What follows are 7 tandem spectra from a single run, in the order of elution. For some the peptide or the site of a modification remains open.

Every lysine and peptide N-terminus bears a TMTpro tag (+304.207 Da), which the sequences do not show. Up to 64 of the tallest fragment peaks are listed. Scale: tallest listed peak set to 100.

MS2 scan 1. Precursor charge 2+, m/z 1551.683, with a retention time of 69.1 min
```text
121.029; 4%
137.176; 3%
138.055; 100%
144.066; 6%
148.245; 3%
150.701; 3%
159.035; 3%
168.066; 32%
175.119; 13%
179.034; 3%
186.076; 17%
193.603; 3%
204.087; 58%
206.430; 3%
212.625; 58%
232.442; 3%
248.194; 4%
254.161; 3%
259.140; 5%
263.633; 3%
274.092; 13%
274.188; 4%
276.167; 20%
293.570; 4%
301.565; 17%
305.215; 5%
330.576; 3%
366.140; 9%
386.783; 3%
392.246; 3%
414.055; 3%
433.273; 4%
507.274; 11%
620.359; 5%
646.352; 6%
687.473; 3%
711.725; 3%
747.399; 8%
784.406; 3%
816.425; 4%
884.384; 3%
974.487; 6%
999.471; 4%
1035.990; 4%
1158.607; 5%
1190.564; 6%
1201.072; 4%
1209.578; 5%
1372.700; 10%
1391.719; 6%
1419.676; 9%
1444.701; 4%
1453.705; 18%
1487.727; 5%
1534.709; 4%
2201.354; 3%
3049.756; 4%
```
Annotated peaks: {"276.167": "y2", "175.119": "y1", "507.274": "b2", "1372.700": "b10-H3PO4", "747.399": "y7", "974.487": "y10-H3PO4", "1190.564": "y12-H3PO4", "646.352": "y6", "305.215": "intact tag", "620.359": "b3", "1487.727": "b11-H3PO4", "259.140": "y2-NH3", "1158.607": "b8-H3PO4", "816.425": "y8-H3PO4", "392.246": "b1"}
Rank 1: SDIS(+79.97)ERPSVDDVESETGS(+79.97)TGALETR with an M+1 precursor
Chance of being right: 45%
Alternative assignments: SDISERPS(+79.97)VDDVESETGS(+79.97)TGALETR with an M+1 precursor (prob. 35%); SDIS(+79.97)ERPSVDDVESET(+79.97)GSTGALETR with an M+1 precursor (prob. 5%)
Precursor neutral mass: 3101.351 Da (M+1 peak)

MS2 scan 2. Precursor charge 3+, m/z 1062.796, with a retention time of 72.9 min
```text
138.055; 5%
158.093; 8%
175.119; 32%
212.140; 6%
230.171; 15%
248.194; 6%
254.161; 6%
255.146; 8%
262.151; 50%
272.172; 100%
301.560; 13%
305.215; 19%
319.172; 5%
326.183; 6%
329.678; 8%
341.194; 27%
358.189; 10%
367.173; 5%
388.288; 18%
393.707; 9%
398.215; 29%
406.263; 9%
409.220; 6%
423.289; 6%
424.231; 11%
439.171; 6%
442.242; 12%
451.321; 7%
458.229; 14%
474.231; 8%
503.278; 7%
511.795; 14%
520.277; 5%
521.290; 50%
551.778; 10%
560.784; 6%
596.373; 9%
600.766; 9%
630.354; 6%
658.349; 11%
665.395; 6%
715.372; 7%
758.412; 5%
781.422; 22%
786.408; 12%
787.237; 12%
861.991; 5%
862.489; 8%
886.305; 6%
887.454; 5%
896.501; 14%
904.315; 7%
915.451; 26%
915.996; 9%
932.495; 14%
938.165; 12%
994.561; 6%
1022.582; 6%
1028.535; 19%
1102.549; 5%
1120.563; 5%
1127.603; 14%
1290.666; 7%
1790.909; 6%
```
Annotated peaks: none
Rank 1: not identified
Precursor neutral mass: 3185.366 Da

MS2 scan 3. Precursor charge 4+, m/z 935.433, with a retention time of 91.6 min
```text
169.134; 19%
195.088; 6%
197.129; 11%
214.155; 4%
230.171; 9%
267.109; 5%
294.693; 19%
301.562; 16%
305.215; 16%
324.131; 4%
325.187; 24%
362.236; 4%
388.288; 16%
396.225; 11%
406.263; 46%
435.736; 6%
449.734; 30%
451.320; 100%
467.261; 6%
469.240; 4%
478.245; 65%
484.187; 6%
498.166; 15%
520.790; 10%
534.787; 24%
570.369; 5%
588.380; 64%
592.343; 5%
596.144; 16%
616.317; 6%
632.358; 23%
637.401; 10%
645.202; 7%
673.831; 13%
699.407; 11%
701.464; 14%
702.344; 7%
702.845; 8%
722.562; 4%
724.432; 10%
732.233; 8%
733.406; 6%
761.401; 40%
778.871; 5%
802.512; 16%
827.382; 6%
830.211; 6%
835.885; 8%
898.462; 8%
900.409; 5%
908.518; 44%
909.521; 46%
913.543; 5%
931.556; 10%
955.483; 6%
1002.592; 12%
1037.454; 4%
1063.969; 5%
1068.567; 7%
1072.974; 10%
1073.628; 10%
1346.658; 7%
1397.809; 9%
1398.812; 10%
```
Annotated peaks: {"451.320": "y1", "478.245": "b6²⁺", "588.380": "y2", "406.263": "b1", "761.401": "b4", "449.734": "b5²⁺", "325.187": "internal PVQ", "534.787": "b7²⁺", "632.358": "b3", "294.693": "y2²⁺", "169.134": "internal PV-CO", "802.512": "y4", "305.215": "intact tag", "701.464": "y3", "673.831": "b9²⁺", "1002.592": "y6", "197.129": "internal PV", "699.407": "y10²⁺", "396.225": "internal APVQ", "1073.628": "y7", "1398.812": "y10 isotope", "931.556": "y5", "1397.809": "y10", "702.845": "b10²⁺ isotope", "898.462": "b5", "1346.658": "b9", "702.344": "b10²⁺", "1068.567": "b7", "616.317": "b8²⁺", "955.483": "b6", "733.406": "a4", "195.088": "internal HG", "467.261": "internal PVQAA", "570.369": "y2-H2O", "592.343": "y8-H2O²⁺", "267.109": "internal EH", "913.543": "y5-H2O", "324.131": "internal EHG", "469.240": "b6-H2O²⁺"}
Rank 1: TPEEHGLYDGS(+79.97)TDEES(+79.97)GAPVQAAETLHK with an M+2 precursor
Chance of being right: 40%
Alternative assignments: TPEEHGLYDGS(+79.97)T(+79.97)DEESGAPVQAAETLHK with an M+2 precursor (prob. 30%); TPEEHGLYDGST(+79.97)DEES(+79.97)GAPVQAAETLHK with an M+2 precursor (prob. 30%)
Precursor neutral mass: 3737.703 Da (M+2 peak)

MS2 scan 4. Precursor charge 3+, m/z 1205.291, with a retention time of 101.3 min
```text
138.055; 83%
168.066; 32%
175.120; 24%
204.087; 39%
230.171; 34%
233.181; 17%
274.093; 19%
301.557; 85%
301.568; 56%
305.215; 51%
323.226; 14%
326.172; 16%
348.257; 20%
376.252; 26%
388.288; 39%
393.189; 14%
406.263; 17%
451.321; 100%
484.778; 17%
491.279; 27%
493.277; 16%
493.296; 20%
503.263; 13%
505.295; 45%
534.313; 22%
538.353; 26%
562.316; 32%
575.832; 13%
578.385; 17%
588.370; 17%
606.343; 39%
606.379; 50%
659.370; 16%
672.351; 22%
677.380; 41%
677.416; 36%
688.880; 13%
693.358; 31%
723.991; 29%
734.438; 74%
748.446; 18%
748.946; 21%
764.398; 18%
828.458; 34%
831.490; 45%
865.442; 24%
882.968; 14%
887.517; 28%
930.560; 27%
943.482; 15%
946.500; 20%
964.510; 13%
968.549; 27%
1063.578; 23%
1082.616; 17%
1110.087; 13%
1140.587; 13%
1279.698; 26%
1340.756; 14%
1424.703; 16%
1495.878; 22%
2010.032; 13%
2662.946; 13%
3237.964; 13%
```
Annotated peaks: {"451.321": "y1", "734.438": "y4", "305.215": "intact tag", "677.416": "y3", "562.316": "b3", "693.358": "b4", "930.560": "y6", "491.279": "b2", "865.442": "b6", "1063.578": "b8", "1495.878": "b9", "748.946": "b9²⁺ isotope", "946.500": "b7-H2O", "748.446": "b9²⁺", "764.398": "b5", "964.510": "b7"}
Rank 1: GEAMATVVKPEES(+79.97)PAEVTS(+79.97)PVGPEK with an M+2 precursor
Chance of being right: 65%
Alternative assignments: GEAMATVVKPEESPAEVT(+79.97)S(+79.97)PVGPEK with an M+2 precursor (prob. 15%); GEAMATVVKPEES(+79.97)PAEVT(+79.97)SPVGPEK with an M+2 precursor (prob. 10%)
Precursor neutral mass: 3612.851 Da (M+2 peak)

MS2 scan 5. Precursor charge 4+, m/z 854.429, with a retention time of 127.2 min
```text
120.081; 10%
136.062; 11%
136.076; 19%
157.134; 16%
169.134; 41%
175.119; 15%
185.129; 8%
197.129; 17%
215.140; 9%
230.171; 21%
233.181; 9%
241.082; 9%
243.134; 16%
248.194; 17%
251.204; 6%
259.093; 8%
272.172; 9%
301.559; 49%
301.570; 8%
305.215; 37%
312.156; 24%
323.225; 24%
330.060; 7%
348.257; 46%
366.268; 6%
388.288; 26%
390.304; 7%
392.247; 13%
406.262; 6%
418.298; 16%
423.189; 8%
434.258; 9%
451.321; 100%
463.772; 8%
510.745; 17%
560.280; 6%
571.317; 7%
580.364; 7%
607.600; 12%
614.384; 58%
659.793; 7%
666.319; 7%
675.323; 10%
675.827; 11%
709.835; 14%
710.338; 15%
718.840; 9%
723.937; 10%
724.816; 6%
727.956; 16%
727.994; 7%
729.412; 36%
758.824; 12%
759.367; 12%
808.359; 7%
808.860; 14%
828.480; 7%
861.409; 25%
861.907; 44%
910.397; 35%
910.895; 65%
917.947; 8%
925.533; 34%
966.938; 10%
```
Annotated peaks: {"451.321": "y1", "910.895": "b13²⁺ isotope", "614.384": "y2", "861.907": "b13-H3PO4²⁺ isotope", "305.215": "intact tag", "729.412": "y3", "910.397": "b13²⁺", "925.533": "y5", "861.409": "b13-H3PO4²⁺", "312.156": "internal PVD", "136.076": "imm. Y", "510.745": "b6-H3PO4²⁺", "808.860": "b11-H2O²⁺ isotope", "758.824": "b10-H2O²⁺", "675.827": "b9-H3PO4²⁺ isotope", "675.323": "b9-H3PO4²⁺", "966.938": "b14²⁺", "718.840": "b10-H3PO4²⁺", "434.258": "b1", "917.947": "b14-H3PO4²⁺", "808.359": "b11-H2O²⁺", "571.317": "b2", "828.480": "y4", "659.793": "b8²⁺", "560.280": "b7-H3PO4²⁺", "406.262": "a1"}
Rank 1: EHS(+79.97)NEHVTESVADLLALEEPVDYK with an M+2 precursor
Chance of being right: 99%
Alternative assignments: nothing close
Bonds covered: 10 of 23
Precursor neutral mass: 3413.687 Da (M+2 peak)

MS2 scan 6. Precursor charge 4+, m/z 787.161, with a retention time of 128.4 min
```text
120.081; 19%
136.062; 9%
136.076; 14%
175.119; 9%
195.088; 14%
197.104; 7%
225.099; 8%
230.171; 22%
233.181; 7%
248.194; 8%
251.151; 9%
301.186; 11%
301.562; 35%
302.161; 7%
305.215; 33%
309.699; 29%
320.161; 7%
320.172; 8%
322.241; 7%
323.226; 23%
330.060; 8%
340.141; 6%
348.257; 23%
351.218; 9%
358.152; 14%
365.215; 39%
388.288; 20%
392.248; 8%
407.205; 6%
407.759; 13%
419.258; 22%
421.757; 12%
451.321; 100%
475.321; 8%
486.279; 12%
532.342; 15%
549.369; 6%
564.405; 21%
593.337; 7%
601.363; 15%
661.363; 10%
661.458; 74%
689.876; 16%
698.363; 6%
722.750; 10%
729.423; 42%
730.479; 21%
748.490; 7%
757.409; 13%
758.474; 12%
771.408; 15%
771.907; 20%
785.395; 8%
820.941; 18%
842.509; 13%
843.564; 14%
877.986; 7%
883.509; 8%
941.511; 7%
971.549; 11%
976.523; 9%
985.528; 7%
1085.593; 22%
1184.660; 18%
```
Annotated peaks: {"451.321": "y1", "661.458": "y3", "729.423": "b4-H3PO4", "305.215": "intact tag", "419.258": "b1", "1085.593": "b7-H3PO4", "730.479": "y4-H3PO4", "564.405": "y2", "771.907": "b11-H3PO4²⁺ isotope", "820.941": "b12-H3PO4²⁺", "1184.660": "b8-H3PO4", "689.876": "b10-H3PO4²⁺", "532.342": "b2", "771.408": "b11-H3PO4²⁺", "601.363": "b3-H3PO4", "843.564": "y5-H3PO4", "195.088": "internal HG", "358.152": "internal HGY", "136.076": "imm. Y", "842.509": "b5-H3PO4", "971.549": "b6-H3PO4", "661.363": "b9-H3PO4²⁺", "251.151": "internal HI", "225.099": "internal SH", "320.161": "internal GYV", "941.511": "b14-H3PO4²⁺", "197.104": "internal SH-CO"}
Rank 1: NLS(+79.97)QIENVHGYVLQSHIS(+79.97)PLK with an M+1 precursor
Chance of being right: 95%
Alternative assignments: nothing close
Bonds covered: 5 of 20
Precursor neutral mass: 3144.615 Da (M+1 peak)

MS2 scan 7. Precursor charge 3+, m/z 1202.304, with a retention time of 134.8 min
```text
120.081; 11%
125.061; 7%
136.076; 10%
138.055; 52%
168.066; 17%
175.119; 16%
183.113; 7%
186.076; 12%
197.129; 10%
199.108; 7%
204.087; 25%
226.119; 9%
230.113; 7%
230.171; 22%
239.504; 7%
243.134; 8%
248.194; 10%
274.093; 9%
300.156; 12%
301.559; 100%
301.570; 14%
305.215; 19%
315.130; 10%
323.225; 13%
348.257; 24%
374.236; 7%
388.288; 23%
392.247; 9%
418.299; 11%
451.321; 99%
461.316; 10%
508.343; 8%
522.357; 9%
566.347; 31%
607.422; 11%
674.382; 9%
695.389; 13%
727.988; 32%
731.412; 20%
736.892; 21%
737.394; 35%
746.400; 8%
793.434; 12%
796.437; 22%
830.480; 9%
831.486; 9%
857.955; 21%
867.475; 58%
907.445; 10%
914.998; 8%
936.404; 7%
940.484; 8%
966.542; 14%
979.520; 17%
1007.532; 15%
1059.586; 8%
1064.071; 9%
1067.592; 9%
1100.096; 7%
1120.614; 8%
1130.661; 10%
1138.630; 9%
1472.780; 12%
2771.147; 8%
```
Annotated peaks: {"451.321": "y1", "867.475": "y5", "737.394": "b12-H3PO4²⁺ isotope", "566.347": "y2", "796.437": "y4", "736.892": "b12-H3PO4²⁺", "857.955": "b14-H3PO4²⁺", "731.412": "b4-H3PO4", "305.215": "intact tag", "1007.532": "b17-H3PO4²⁺", "966.542": "y6", "695.389": "y3", "1472.780": "b12-H3PO4", "300.156": "internal ADL", "793.434": "b13-H3PO4²⁺", "461.316": "b1", "315.130": "internal QAD", "831.486": "b5-H3PO4 isotope", "830.480": "b5-H3PO4", "1064.071": "b18-H3PO4²⁺", "1067.592": "y7", "1138.630": "y8", "1059.586": "b8-H3PO4", "1120.614": "y8-H2O", "230.113": "internal TAG"}
Rank 1: RSNS(+79.97)VTAGVQADLELEGLAGLATVATEDK with an M+1 precursor
Chance of being right: 35%
Alternative assignments: RS(+79.97)NSVTAGVQADLELEGLAGLATVATEDK with an M+1 precursor (prob. 35%); RSNSVT(+79.97)AGVQADLELEGLAGLATVATEDK with an M+1 precursor (prob. 30%)
Precursor neutral mass: 3603.890 Da (M+1 peak)

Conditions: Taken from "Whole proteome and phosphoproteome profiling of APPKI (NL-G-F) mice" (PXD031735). Species sampled: Mus musculus. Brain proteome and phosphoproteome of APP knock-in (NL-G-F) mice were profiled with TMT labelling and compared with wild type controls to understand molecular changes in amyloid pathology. Recorded for this sample: material: brain. Protease: trypsin. Spectra from Q Exactive HF, fragmentation method HCD.